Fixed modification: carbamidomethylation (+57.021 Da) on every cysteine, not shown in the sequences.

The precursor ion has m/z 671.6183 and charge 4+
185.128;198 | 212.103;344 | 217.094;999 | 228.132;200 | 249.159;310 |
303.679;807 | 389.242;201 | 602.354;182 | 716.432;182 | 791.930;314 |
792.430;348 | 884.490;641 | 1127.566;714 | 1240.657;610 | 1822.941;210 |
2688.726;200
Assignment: LYQALVNWLGTAILNEAGELNRPK (tentative, 60%)
Observed mass: 2682.444 Da
Interpreted peaks: 185.13 AL internal, 228.13 LN internal, 249.16 a2, 791.93 y15++, 792.43 y15++ 13C, 884.49 y8, 1127.57 y10, 1240.66 y11

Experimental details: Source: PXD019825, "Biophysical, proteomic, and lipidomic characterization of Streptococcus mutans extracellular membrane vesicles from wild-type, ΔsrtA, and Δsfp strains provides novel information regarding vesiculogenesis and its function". The specimen is from Streptococcus mutans serotype C. Recorded for this sample: material: cytoplasmic membrane; medium: Terleckyj defined medium; genotype: wild type. Peptides were produced with trypsin as the protease. Acquired on Q Exactive HF.